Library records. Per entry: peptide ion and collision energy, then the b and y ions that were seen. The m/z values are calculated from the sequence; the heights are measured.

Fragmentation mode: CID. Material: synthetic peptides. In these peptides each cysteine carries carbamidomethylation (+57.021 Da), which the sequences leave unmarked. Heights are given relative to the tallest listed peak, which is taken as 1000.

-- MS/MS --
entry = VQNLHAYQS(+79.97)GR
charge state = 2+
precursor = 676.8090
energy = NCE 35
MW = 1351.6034
idx	M/Z	Int.	Annotation
1	592.320	1000	b5
2	663.357	570	b6
3	898.357	350	y7
4	761.298	310	y6
5	826.421	250	b7
6	232.140	230	y2
7	563.245	230	y9^2
8	954.479	220	b8
9	342.177	190	b3
10	455.261	180	b4
11	228.134	150	b2
12	399.139	140	y3
13	690.261	120	y5
14	1125.484	80	y9
15	449.682	70	y7^2
16	1011.441	60	y8
17	332.182	40	b6^2
18	506.224	40	y8^2
19	381.153	30	y6^2
20	561.242	30	b9^2
21	1178.499	30	b10
22	345.634	20	y5^2
23	477.743	20	b8^2
24	296.664	10	b5^2
25	413.714	10	b7^2
26	1121.478	10	b9

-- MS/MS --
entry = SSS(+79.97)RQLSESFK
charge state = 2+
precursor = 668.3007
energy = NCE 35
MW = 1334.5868
idx	M/Z	Int.	Annotation
1	498.171	1000	b4
2	381.213	790	y3
3	597.288	700	y5
4	595.248	510	b10^2
5	626.229	500	b5
6	510.256	360	y4
7	955.388	330	b8
8	294.181	320	y2
9	739.313	320	b6
10	521.714	310	b9^2
11	581.269	280	y9^2
12	710.372	160	y6
13	342.070	150	b3
14	838.430	140	y7
15	1189.489	130	b10
16	370.160	120	b6^2
17	413.676	120	b7^2
18	419.719	90	y7^2
19	826.345	80	b7
20	1042.420	80	b9
21	299.148	70	y5^2
22	478.198	70	b8^2
23	1161.530	60	y9
24	355.690	50	y6^2
25	994.532	40	y8
26	313.618	30	b5^2

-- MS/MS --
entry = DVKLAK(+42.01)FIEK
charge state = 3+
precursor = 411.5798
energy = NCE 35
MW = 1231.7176
idx	M/Z	Int.	Annotation
1	509.818	1000	y8^2
2	536.308	420	y4
3	349.216	270	b6^2
4	389.239	240	y3
5	215.103	220	b2
6	559.353	200	y9^2
7	543.813	130	b9^2
8	353.710	90	y5^2
9	697.424	80	b6
10	276.155	70	y2
11	268.658	60	y4^2
12	422.750	60	b7^2
13	479.292	60	b8^2
14	147.113	40	y1
15	527.319	40	b5
16	844.493	40	b7
17	264.163	30	b5^2
18	445.771	30	y7^2
19	456.282	30	b4
20	706.413	20	y5
21	343.198	10	b3

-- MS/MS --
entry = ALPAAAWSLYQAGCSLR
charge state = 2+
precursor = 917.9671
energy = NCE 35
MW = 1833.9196
idx	M/Z	Int.	Annotation
1	825.906	1000	y15^2
2	954.446	500	y8
3	1154.562	460	y10
4	592.287	450	y5
5	663.324	430	y6
6	791.383	360	y7
7	1243.647	330	b12
8	1044.551	260	b10
9	1172.610	260	b11
10	1340.642	260	y11
11	535.266	220	y4
12	881.488	220	b9
13	1067.530	200	y9
14	681.372	190	b7
15	1300.668	180	b13
16	768.404	140	b8
17	1411.679	130	y12
18	495.293	110	b6
19	1460.699	100	b14
20	375.235	70	y3
21	1660.815	60	b16
22	882.448	50	y16^2
23	424.255	30	b5
24	1482.716	30	y13
25	1547.731	20	b15
26	288.203	10	y2
27	534.269	10	y9^2
28	1650.806	10	y15

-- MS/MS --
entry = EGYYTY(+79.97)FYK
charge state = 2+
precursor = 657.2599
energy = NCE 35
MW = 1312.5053
idx	M/Z	Int.	Annotation
1	801.322	1000	y5
2	700.274	610	y4
3	964.385	560	y6
4	482.696	470	y6^2
5	564.228	260	y7^2
6	457.245	210	y3
7	310.176	120	y2
8	350.135	60	b3
9	614.246	60	b5
10	592.739	40	y8^2
11	1167.407	40	b8
12	513.198	30	b4
13	1127.448	30	y7
14	857.275	20	b6
15	1004.344	20	b7